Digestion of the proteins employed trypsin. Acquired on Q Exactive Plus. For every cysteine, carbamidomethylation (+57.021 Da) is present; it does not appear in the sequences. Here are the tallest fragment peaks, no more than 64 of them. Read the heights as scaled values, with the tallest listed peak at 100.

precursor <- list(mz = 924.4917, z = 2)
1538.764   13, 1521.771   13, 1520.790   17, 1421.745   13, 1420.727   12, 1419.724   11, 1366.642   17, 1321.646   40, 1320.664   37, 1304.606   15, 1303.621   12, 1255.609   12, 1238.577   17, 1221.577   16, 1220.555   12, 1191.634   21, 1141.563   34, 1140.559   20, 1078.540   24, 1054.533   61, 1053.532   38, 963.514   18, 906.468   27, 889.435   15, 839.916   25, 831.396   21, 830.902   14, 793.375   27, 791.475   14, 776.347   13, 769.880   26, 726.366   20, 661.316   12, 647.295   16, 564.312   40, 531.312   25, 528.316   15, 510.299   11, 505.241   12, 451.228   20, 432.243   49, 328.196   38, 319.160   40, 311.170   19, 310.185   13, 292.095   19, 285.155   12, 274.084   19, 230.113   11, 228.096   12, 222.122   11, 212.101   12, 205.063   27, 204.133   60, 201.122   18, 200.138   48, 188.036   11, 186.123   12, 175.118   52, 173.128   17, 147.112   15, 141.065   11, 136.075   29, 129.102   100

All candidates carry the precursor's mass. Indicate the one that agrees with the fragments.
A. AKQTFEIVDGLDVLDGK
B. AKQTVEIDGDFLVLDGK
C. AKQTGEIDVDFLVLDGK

Pick B, AKQTVEIDGDFLVLDGK.

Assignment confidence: 99%
Annotation: 129.102 = y_1-H2O; 147.112 = y_1; 186.123 = y_2-H2O; 200.138 = b_2; 204.133 = y_2; 310.185 = b_3-H2O; 311.170 = b_3-NH3; 319.160 = y_3; 328.196 = b_3; 432.243 = y_4; 510.299 = b_5-H2O; 528.316 = b_5; 531.312 = y_5; 791.475 = y_7; 963.514 = y_9; 1078.540 = y_10; 1191.634 = y_11; 1303.621 = y_12-NH3; 1320.664 = y_12; 1419.724 = y_13; 1420.727 = y_13 isotope; 1520.790 = y_14